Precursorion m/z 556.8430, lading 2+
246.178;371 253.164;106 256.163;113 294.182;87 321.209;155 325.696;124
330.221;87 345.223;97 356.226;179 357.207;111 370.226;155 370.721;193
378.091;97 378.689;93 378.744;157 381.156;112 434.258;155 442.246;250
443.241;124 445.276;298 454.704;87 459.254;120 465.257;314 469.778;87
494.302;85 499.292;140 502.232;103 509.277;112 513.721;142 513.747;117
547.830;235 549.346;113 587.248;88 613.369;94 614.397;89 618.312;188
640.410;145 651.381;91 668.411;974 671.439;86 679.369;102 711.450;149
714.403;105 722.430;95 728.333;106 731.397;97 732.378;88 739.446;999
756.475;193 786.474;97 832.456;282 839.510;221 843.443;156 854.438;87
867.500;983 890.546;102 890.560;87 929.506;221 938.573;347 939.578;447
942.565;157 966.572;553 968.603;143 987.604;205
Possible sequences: {"[Carbamidomethyl]-IRDILAQVK": "75%"}
Measured neutral mass: 1111.671 Da
Marked peaks:
246.178 → y(2)
325.696 → b(5)-H2O^2
356.226 → y(3)-H2O
357.207 → y(3)-NH3
370.226 → b(6)^2
434.258 → b(7)^2
442.246 → b(3)
445.276 → y(4)
547.830 → precursor-H2O^2
640.410 → a(5)
651.381 → b(5)-NH3
668.411 → b(5)
671.439 → y(6)
711.450 → a(6)
722.430 → b(6)-NH3
739.446 → b(6)
786.474 → y(7)
839.510 → a(7)
867.500 → b(7)
938.573 → a(8)
942.565 → y(8)
966.572 → b(8)

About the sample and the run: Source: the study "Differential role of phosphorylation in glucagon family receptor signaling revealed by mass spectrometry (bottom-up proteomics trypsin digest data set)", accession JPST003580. Source species: Homo sapiens. Recorded for this sample: strain: FreeStyle 293-F; material: cells; treatment: biotinylated GCGR agonist; dose: 1 µM; time: 10 min. Proteolytic enzyme: trypsin.